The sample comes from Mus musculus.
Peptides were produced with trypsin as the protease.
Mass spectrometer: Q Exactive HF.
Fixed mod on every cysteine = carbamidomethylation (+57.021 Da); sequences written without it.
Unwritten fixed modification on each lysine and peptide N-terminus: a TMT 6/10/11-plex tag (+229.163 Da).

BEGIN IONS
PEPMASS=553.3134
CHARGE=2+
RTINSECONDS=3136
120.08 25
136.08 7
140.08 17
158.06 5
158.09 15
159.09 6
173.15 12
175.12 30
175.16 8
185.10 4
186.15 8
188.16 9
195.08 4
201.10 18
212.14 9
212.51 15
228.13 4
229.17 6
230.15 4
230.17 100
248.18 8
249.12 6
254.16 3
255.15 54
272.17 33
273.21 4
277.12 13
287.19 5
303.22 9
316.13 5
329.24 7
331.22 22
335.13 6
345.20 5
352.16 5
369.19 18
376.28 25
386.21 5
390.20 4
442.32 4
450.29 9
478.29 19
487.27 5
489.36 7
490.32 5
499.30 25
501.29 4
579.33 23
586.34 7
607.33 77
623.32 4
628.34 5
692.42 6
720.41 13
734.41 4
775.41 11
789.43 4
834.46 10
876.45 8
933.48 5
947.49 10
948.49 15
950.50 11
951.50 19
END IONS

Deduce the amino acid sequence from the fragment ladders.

The precursor appears at m/z 553.3134 with charge 2+; its neutral mass is 1104.612 Da.

For the y series, read from the C-terminus and start from water plus a proton (19.018):
y1 175.12: +156.10 = R
y2 272.17: +97.05 = P
y3 386.21: +114.04 = N
y4 499.30: +113.09 = L/I
y5 628.34: +129.04 = E
y6 775.41: +147.07 = F
Going from the last y ion to the whole peptide (MH+): 330.21 = T with the terminal +229.16

b ions: N-terminus first, starting mass one proton (1.007):
b1 331.22: +330.21 = T with the terminal +229.16
b2 478.29: +147.07 = F
b3 607.33: +129.04 = E
b4 720.41: +113.08 = L/I
b5 834.46: +114.05 = N
MH+ less water exceeds the last b ion by 253.15, corresponding to a gap that may be P + R (this step gives no order)

The spectrum matches TFEINPR, whose calculated mass is 1104.613 Da. The steps do not tell L from I, so the letters chosen there are not shown by the ladders.

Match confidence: confident, 99%
Fragment ions:
175.12 → y1
272.17 → y2
386.21 → y3
499.30 → y4
628.34 → y5
775.41 → y6
331.22 → b1
478.29 → b2
607.33 → b3
720.41 → b4
834.46 → b5
158.09 → y1-NH3
254.16 → y2-H2O
255.15 → y2-NH3
369.19 → y3-NH3
303.22 → a1
450.29 → a2
579.33 → a3
692.42 → a4
228.13 → internal IN
249.12 → internal FE-CO
277.12 → internal FE
390.20 → internal FEI
120.08 → imm(F)
230.17 → cleaved tag